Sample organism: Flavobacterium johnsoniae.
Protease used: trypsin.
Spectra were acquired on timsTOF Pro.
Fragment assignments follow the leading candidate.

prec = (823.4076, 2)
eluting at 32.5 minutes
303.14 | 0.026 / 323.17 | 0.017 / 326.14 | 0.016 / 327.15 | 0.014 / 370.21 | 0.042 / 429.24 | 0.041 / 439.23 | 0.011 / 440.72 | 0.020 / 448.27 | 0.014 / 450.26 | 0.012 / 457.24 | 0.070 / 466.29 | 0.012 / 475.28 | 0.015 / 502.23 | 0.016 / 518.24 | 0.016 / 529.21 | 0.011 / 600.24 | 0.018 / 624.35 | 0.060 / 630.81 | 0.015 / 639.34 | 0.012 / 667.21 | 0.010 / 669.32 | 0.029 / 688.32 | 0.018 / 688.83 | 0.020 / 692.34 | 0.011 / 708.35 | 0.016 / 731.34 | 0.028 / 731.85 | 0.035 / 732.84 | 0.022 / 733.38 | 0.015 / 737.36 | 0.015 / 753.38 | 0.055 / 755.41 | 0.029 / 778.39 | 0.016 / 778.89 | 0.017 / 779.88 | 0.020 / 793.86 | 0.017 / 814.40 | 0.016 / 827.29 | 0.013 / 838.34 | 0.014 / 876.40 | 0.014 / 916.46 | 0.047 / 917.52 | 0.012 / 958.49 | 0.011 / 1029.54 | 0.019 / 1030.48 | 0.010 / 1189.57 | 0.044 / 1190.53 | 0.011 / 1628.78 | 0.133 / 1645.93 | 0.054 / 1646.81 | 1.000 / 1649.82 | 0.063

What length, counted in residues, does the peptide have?
It contains 14 residues.

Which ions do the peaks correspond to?
466.29: y3
624.35: y5
753.38: y6
916.46: y7
1029.54: y8
1189.57: y9
630.81: y10++
731.34: y12++
457.24: b5
778.89: y13-H2O++
439.23: b5-H2O
600.24: b6-NH3
876.40: b8-NH3
814.40: p-H2O++

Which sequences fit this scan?
ALSNAC[Carbamidomethyl]LYEGTYRK (confidence 99%)